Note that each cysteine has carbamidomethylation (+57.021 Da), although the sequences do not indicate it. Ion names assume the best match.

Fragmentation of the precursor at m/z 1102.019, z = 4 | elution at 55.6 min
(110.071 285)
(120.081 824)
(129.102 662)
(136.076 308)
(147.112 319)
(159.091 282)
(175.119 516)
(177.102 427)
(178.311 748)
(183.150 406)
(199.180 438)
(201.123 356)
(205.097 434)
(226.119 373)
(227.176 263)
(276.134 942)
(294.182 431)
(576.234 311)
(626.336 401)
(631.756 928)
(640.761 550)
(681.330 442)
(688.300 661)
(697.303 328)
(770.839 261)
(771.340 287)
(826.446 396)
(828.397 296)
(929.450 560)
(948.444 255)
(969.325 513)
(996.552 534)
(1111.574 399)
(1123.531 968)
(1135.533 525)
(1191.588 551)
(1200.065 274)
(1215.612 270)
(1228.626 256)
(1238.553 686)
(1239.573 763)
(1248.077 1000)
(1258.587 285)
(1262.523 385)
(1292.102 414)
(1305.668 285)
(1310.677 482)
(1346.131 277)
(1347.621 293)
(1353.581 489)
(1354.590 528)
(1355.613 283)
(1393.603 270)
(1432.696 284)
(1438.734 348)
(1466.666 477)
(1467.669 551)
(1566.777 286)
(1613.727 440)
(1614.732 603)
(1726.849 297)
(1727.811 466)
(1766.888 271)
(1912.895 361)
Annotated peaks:
110.071 → immonium H
120.081 → immonium F
136.076 → immonium Y
175.119 → y1
201.123 → internal-LS
226.119 → internal-PQ
631.756 → b11-18^2
640.761 → b11^2
681.330 → y5
688.300 → b12-18^2
697.303 → b12^2
770.839 → b13^2
771.340 → b13^2+i
828.397 → y6
929.450 → y7
948.444 → y16-17^2
969.325 → b8
1123.531 → y9
1135.533 → y20^2
1238.553 → y10
1239.573 → y22-17^2
1248.077 → y22^2
1353.581 → y11
1354.590 → y11+i
1393.603 → b12
1466.666 → y12
1467.669 → y12+i
1613.727 → y13
1614.732 → y13+i
1912.895 → y16
Rank 1: SSECM[Oxidation]KDDPITLFVALSPQGTAQGELFLDDGHTFNYQTR
Match confidence: fairly confident
Modifications: oxidation on M5
Elemental formula: C191H290N50O66S2
Theoretical neutral mass: 4404.0315 Da
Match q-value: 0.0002
Protein's organism: Homo sapiens
Observed mass: 4404.047 Da
Order not fixed by the main ion series: S1-D8, P9-T11, V14-S17, P18-Q19, G20-Q23, G24-L26, G31-H32, N35-T38

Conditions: Source organism: Homo sapiens. Recorded for this sample: strain: HEK293T; material: cells; genotype: overexpression of Flag-tagged Amuc_2172; treatment: bait: Flag-Amuc_2172; extract: anti-Flag immunoprecipitation. Digestion of the proteins employed trypsin. Fragment spectra were generated by HCD and measured on Orbitrap Fusion Lumos.